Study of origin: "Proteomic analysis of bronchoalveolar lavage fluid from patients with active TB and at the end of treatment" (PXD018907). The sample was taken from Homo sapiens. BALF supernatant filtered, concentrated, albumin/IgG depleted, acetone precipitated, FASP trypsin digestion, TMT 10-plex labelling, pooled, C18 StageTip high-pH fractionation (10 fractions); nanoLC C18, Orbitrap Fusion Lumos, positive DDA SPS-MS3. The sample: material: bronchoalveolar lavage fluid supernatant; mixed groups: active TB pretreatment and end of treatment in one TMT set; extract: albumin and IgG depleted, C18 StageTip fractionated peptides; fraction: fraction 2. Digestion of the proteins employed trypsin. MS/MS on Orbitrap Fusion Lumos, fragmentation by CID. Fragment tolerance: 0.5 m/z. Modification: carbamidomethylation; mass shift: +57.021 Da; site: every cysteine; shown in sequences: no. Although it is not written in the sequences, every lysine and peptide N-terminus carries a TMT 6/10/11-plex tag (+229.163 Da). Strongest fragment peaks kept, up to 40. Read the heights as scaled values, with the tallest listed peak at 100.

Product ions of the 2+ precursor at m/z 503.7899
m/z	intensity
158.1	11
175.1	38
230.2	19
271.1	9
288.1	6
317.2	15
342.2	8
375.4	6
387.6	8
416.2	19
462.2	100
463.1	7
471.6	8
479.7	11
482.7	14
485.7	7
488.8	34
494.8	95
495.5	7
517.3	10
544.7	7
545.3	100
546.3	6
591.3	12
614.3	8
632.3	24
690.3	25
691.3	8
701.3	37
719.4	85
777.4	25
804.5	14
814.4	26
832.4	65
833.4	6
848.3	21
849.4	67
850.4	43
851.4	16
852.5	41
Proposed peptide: SVESSLR, probability 0.95
PTMs: only the fixed ones
Elemental formula: C39[13C]4H76N11[15N]O15
Explained intensity: 68%
Backbone bonds with an ion: 6 of 6
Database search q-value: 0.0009
Assigned peaks:
| m/z | ion |
|---|---|
| 175.1 | y1 |
| 288.1 | y2 |
| 462.2 | y4 |
| 591.3 | y5 |
| 690.3 | y6 |
| 317.2 | b1 |
| 416.2 | b2 |
| 545.3 | b3 |
| 632.3 | b4 |
| 719.4 | b5 |
| 832.4 | b6 |
| 158.1 | y1-NH3 |
| 271.1 | y2-NH3 |
| 614.3 | b4-H2O |
| 701.3 | b5-H2O |
| 814.4 | b6-H2O |
| 517.3 | a3 |
| 804.5 | a6 |
| 494.8 | p-H2O++ |
| 463.1 | y4 isotope |
| 546.3 | b3 isotope |
| 691.3 | y6 isotope |
| 833.4 | b6 isotope |